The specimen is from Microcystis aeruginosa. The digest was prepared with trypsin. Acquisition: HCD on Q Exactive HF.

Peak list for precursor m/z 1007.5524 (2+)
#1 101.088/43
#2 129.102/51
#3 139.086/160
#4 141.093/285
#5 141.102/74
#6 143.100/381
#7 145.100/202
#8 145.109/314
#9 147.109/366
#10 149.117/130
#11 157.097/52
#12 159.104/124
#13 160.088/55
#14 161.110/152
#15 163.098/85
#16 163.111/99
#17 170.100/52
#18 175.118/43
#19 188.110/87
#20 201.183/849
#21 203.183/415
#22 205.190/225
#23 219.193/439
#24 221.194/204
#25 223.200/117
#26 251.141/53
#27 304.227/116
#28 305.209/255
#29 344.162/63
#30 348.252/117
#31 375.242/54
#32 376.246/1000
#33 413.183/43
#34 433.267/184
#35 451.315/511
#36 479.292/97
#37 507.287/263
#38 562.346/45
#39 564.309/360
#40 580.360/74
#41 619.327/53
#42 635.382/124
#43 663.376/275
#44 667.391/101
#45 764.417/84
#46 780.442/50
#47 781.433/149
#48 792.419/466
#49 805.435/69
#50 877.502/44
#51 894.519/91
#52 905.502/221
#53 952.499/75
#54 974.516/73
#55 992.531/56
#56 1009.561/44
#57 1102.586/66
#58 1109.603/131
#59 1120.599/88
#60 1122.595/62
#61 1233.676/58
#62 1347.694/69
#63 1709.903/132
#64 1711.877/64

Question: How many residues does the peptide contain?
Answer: Length: 13 residues.

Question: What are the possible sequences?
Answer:
- (itraq8)-AMGVEISQLNSEK(itraq8) (0.99)

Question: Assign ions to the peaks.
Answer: 129.102 (internal GV-CO), 157.097 (internal GV), 305.209 (whole tag), 348.252 (a1+), 376.246 (b1+), 451.315 (y1+), 479.292 (a2+), 507.287 (b2+), 562.346 (y2-H2O+), 564.309 (b3+), 580.360 (y2+), 635.382 (a4+), 663.376 (b4+), 667.391 (y3+), 764.417 (y4-NH3+), 781.433 (y4+), 792.419 (b5+), 877.502 (y5-NH3+), 894.519 (y5+), 905.502 (b6+), 974.516 (b7-H2O+), 992.531 (b7+), 1102.586 (b8-H2O+), 1109.603 (y7+), 1120.599 (b8+), 1233.676 (b9+)

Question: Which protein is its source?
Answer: 3-phosphoshikimate 1-carboxyvinyltransferase (aroA, B0JV25), residues 72 to 84.

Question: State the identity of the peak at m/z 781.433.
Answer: Ion y4+ is the peak at m/z 781.433: the last 4 residues (NSEK), charge 1+.

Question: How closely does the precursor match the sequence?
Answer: The calculated m/z comes out at 1007.5586, for an error of -6.1 ppm.